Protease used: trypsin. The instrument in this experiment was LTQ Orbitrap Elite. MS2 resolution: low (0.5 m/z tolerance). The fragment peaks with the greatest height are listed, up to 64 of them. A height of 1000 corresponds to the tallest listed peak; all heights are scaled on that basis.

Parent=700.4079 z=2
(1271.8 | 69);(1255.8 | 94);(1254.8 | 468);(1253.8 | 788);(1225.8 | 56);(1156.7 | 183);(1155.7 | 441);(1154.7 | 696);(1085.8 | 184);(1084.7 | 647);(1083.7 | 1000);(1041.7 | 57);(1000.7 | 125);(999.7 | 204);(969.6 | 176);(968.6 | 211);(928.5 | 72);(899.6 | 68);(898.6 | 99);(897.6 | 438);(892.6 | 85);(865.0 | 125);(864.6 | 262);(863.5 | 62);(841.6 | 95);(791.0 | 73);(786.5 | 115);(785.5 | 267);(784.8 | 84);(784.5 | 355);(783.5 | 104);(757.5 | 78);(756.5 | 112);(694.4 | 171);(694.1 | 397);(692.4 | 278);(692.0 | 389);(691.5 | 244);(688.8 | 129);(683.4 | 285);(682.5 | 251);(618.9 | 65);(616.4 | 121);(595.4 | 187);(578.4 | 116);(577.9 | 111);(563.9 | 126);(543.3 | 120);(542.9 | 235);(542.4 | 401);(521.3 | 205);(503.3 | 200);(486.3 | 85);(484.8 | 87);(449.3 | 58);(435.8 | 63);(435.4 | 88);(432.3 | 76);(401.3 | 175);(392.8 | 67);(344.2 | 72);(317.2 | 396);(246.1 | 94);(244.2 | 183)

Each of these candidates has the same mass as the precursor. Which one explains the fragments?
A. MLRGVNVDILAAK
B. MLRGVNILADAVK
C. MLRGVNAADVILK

MLRGVNILADAVK, option B.

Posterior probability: 99%
Assigned peaks: 1083.7 is b10 | 1253.8 is b12 | 1154.7 is b11 | 1084.7 is b10 isotope | 1254.8 is b12 isotope | 1155.7 is y11 | 897.6 is b8 | 542.4 is b10++ | 317.2 is y3 | 784.5 is b7 | 691.5 is precursor-H2O++ | 968.6 is b9 | 999.7 is y10 | 503.3 is y5 | 1156.7 is y11 isotope | 401.3 is b3 | 1000.7 is y10 isotope | 616.4 is y6 | 898.6 is b8 isotope | 484.8 is b9++ | 486.3 is y5-NH3 | 432.3 is y4 | 392.8 is b7++ | 449.3 is b8++ | 1225.8 is a12